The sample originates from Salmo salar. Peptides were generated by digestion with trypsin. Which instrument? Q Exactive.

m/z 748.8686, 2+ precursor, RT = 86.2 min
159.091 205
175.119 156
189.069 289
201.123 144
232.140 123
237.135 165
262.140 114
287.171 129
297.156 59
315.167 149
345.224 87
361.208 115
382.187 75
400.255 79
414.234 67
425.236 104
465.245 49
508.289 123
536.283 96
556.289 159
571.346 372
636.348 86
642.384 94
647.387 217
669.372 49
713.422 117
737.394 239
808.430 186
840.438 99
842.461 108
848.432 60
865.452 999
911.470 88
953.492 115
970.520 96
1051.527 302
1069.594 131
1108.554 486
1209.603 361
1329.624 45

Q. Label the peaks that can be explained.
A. {"159.09": "immonium W", "175.12": "y1", "189.07": "b2", "201.12": "VT internal", "232.14": "y2", "345.22": "y3", "508.29": "y4", "636.35": "y5", "737.39": "y6", "808.43": "y7", "848.43": "y8-NH3", "865.45": "y8", "1051.53": "y9", "1108.55": "y10", "1209.60": "y11"}

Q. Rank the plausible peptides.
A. GMVTGWGATQYLGR
Match probability: 99%

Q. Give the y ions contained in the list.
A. y1, y2, y3, y4, y5, y6, y7, y8, y9, y10 and y11.